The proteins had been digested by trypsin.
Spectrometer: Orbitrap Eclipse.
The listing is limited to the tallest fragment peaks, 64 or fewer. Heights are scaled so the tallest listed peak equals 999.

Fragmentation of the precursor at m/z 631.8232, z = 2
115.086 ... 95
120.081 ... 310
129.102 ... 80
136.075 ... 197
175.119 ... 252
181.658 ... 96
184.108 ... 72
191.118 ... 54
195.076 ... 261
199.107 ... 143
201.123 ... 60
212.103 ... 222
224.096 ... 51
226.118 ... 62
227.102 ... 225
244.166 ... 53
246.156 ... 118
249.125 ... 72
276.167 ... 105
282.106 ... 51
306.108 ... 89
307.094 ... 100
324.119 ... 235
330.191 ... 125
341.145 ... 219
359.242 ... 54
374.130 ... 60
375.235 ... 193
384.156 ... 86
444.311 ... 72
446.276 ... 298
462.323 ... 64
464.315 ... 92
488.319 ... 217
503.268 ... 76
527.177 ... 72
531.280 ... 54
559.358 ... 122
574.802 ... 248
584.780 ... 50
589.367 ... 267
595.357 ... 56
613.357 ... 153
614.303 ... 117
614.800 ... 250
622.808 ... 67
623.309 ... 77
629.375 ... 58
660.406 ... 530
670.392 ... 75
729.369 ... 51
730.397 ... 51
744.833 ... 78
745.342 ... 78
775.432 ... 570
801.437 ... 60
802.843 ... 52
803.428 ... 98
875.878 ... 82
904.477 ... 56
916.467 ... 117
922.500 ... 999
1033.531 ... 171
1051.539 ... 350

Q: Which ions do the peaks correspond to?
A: 175.119 = y1 +R | 276.167 = y2 +T | 375.235 = y3 +V | 488.319 = y4 +L | 589.367 = y5 +T | 660.406 = y6 +A | 775.432 = y7 +D | 922.500 = y8 +F | 1051.539 = y9 +E | 574.802 = y10++ +P | 212.103 = b2 +NP | 341.145 = b3 +E | 1033.531 = y9-H2O | 195.076 = b2-NH3 | 324.119 = b3-NH3 | 184.108 = a2 | 623.309 = parent-NH3++ | 199.107 = int. PE-CO | 201.123 = int. VT | 227.102 = int. PE | 120.081 = immonium F

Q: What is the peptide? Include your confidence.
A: NPEFDATLVTR
Match confidence: 99%

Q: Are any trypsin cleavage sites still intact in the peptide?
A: No, none.